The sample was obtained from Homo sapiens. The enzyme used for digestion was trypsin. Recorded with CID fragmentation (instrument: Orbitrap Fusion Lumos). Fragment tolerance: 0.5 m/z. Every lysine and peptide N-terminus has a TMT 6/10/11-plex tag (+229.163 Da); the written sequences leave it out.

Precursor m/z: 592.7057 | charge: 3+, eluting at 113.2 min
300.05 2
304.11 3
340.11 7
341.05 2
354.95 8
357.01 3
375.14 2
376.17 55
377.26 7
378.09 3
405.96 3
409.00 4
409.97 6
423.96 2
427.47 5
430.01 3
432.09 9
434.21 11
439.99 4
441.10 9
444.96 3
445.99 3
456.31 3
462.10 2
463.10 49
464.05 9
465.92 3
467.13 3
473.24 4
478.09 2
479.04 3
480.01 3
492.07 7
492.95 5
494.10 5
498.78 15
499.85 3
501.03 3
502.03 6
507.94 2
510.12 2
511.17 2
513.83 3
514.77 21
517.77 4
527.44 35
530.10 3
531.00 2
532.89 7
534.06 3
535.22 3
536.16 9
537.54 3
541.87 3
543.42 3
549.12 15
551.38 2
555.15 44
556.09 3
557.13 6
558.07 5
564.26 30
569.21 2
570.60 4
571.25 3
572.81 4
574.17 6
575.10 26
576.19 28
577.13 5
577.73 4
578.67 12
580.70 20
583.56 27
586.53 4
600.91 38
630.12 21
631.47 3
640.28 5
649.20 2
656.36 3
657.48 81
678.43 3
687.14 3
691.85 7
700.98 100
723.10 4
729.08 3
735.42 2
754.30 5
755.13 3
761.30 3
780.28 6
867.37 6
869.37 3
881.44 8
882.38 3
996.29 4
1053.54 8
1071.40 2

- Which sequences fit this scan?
  LALIGGLEGFLSK, 99%

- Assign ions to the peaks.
  y1 376.17
y1 isotope 377.26
b7++ 434.21
y2 463.10
y2 isotope 464.05
b8++ 498.78
b9++ or b3 527.44
y3 576.19
y3 isotope 577.13
b10++ 600.91
b4 640.28
b11++ 657.48
b12++ 700.98
b9 1053.54

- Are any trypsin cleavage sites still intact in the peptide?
  There are none.